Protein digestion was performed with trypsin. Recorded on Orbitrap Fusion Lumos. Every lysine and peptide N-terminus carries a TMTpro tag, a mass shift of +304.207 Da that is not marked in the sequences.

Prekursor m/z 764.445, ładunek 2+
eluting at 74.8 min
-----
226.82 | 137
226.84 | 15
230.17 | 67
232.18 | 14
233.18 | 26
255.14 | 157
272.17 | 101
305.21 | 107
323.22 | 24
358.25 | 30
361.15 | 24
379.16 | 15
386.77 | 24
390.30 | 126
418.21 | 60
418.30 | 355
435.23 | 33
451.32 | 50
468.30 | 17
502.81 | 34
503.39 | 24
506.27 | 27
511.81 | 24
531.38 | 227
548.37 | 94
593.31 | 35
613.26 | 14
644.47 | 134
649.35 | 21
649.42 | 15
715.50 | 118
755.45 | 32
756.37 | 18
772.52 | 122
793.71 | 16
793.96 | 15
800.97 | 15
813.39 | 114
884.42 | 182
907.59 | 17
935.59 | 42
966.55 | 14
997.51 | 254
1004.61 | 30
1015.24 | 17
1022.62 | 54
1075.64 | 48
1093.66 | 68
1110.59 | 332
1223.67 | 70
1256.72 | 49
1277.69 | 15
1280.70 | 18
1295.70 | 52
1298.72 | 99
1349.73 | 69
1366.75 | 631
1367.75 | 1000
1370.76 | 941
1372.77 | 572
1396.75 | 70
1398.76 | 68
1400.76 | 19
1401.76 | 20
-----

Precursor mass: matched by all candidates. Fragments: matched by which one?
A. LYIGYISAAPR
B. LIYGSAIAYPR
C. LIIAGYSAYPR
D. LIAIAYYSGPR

LIIAGYSAYPR, listed as C.

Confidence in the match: almost certain, 99%
Annotation: 255.14: y(2)-NH3, 272.17: y(2), 305.21: intact tag, 379.16: int(AGYS), 390.30: a(1), 418.21: y(3)-NH3, 418.30: b(1), 435.23: y(3), 503.39: a(2), 506.27: y(4), 531.38: b(2), 593.31: y(5), 644.47: b(3), 715.50: b(4), 755.45: precursor-H2O^2, 756.37: y(6), 772.52: b(5), 813.39: y(7), 884.42: y(8), 907.59: a(6), 935.59: b(6), 997.51: y(9), 1004.61: b(7)-H2O, 1022.62: b(7), 1075.64: b(8)-H2O, 1093.66: b(8), 1110.59: y(10), 1256.72: b(9)